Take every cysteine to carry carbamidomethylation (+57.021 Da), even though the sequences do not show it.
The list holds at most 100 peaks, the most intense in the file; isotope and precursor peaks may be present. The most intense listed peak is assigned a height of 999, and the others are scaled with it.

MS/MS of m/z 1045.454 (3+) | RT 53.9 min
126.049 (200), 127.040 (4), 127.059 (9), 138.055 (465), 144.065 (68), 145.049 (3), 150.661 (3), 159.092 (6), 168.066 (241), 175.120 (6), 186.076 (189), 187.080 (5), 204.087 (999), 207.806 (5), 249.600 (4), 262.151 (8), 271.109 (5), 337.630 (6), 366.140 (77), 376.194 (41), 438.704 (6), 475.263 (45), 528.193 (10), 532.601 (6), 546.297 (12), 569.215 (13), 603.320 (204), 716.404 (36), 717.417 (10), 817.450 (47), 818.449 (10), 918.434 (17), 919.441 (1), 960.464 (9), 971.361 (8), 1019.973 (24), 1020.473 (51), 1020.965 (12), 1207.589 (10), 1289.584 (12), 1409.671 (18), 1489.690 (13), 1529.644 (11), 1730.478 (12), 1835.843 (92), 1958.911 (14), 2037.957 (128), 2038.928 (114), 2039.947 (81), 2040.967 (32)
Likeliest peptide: WTNDLGSN[Glycan:HexNAc4Hex3]MTIGAVNSR - 0.90
Modified residues: an N-glycan of composition HexNAc4Hex3 on N8; Cleavages seen: 6 of 16; Protein's organism: Gallus gallus; Observed mass: 3133.340 Da; Residues whose order the peaks leave open: W1-M9, N15-R17
What each peak is: 376.194 y(3), 475.263 y(4), 546.297 y(5), 603.320 y(6), 716.404 y(7), 817.450 y(8), 138.055 ox HexNAc fragment, 144.065 ox HexNAc fragment, 168.066 ox HexNAc-2H2O, 186.076 ox HexNAc-H2O, 204.087 ox HexNAc, 366.140 ox HexHexNAc, 918.434 Y0++, 1019.973 Y1++, 187.080 ox HexNAc-H2O iso1, 818.449 y(8) iso1, 1020.473 Y1++ iso1

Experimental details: Material from Plasmodium falciparum 3D7 was analysed. Sample details: strain: 3D7; material: schizont-stage parasites (saponin-lysed infected erythrocytes); treatment: vehicle (DMSO); time: 11 hours labelling, 34 to 45 hours post-invasion; medium: RPMI 1640 with Albumax II; extract: YnMyr-labelled proteins, neutravidin enriched. Proteolytic enzyme: trypsin. Spectrometer: Q Exactive.